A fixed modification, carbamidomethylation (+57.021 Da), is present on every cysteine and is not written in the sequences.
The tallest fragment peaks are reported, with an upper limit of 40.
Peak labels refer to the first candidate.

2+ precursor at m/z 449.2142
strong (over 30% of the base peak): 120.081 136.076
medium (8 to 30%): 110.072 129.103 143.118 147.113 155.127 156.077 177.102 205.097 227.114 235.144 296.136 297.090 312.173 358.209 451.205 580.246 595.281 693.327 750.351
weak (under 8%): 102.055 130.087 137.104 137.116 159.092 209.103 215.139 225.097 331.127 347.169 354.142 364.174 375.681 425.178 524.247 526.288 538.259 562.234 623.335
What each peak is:
ion	m/z
y1 +H	156.077
y2 +A	227.114
y3 +H	364.174
y4 +S	451.205
y5 +E	580.246
y6 +L	693.327
y6(2+)	347.169
y7 +G	750.351
y7(2+)	375.681
b2 +FG	205.097
y2-H2O	209.103
y5-H2O	562.234
a2	177.102
internal-SH	225.097
internal-SHA	296.136
internal-ESH	354.142
internal-ESHA	425.178
E immonium	102.055
H immonium	110.072
F immonium	120.081
Best match: FGLESHAH (almost certain, 99%)
Modified residues: none; Formula: C40H56N12O12; Calculated mass: 896.4141 Da; Error: -0.2 ppm; Share of listed intensity explained: 63%; Bonds covered: 7 of 7; Species: Homo sapiens; Stretches of unproven order: none

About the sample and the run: Source species: Homo sapiens. Sample details: material: formalin-fixed paraffin-embedded tumor tissue; clinical group: diffuse large B-cell lymphoma; mixed: patient tumor and super-SILAC cell line standard; extract: tryptic peptides, strong anion exchange fractionation. The experiment used HCD for fragmentation.